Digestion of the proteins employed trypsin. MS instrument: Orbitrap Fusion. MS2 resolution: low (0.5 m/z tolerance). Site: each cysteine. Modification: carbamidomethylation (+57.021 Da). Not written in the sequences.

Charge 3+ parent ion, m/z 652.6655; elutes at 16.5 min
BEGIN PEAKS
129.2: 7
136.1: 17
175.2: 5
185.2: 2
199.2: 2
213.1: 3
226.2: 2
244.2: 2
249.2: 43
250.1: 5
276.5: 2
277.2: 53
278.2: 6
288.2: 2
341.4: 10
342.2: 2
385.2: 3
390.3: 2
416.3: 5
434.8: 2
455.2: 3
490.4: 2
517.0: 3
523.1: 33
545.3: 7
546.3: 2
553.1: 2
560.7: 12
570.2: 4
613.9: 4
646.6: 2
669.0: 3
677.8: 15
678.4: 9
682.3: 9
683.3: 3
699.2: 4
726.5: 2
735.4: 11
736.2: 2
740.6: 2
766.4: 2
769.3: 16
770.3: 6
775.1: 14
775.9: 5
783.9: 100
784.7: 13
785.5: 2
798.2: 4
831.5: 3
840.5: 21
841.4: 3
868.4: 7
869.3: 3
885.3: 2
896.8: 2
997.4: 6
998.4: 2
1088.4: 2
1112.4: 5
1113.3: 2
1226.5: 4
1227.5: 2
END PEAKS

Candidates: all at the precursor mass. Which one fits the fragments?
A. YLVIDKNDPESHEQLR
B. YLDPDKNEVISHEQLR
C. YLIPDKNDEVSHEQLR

Answer C: YLIPDKNDEVSHEQLR. Matching the b and y ions to the spectrum gives 11 for A, 11 for B and 22 for C.

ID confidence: firm
Identified fragments: 175.2 (y1), 416.3 (y3), 545.3 (y4), 682.3 (y5), 769.3 (y6), 385.2 (y6(2+)), 868.4 (y7), 434.8 (y7(2+)), 997.4 (y8), 1112.4 (y9), 1226.5 (y10), 613.9 (y10(2+)), 677.8 (y11(2+)), 735.4 (y12(2+)), 783.9 (y13(2+)), 523.1 (y13(3+)), 840.5 (y14(2+)), 560.7 (y14(3+)), 277.2 (b2), 390.3 (b3), 775.1 (y13-H2O(2+)), 831.5 (y14-H2O(2+)), 249.2 (a2), 136.1 (imm Y), 546.3 (y4+i), 683.3 (y5+i), 770.3 (y6+i), 869.3 (y7+i), 998.4 (y8+i), 1113.3 (y9+i), 1227.5 (y10+i)